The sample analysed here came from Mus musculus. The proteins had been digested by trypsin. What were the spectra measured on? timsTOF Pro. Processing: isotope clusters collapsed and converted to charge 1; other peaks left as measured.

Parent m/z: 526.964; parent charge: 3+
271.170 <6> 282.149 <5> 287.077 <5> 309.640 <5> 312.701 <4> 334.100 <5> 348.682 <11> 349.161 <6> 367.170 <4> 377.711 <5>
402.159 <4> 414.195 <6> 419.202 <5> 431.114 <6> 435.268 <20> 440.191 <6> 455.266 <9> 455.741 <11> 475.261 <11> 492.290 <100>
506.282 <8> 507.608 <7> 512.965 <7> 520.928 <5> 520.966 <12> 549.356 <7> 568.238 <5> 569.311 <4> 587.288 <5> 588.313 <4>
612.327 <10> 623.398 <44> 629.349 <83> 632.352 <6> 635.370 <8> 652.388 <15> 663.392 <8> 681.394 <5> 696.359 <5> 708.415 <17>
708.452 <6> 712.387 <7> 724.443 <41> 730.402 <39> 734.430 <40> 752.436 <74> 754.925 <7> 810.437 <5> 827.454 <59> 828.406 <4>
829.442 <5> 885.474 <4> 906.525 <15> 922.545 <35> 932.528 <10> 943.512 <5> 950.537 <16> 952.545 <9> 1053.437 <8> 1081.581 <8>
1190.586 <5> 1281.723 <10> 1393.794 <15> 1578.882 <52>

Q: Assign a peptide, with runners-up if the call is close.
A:
* ANLRPVTPTHGFLR (firm, 99%)

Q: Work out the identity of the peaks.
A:
435.268: y3
492.290: y4
629.349: y5
730.402: y6
827.454: y7
1393.794: y12
455.266: b4
752.436: b7
950.537: b9
475.261: y4-NH3
612.327: y5-NH3
712.387: y6-H2O
455.741: y8-H2O++
632.352: y11-NH3++
734.430: b7-H2O
932.528: b9-H2O
724.443: a7
922.545: a9
520.966: p-H2O+++
1578.882: p

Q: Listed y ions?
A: y3, y4, y5, y6, y7 and y12.

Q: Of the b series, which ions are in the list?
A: b4, b7 and b9.

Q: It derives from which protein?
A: Synemin (Synm, Q70IV5), residues 424 to 437.

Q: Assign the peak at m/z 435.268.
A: m/z 435.268 is y3: the last 3 residues (FLR), charge 1+.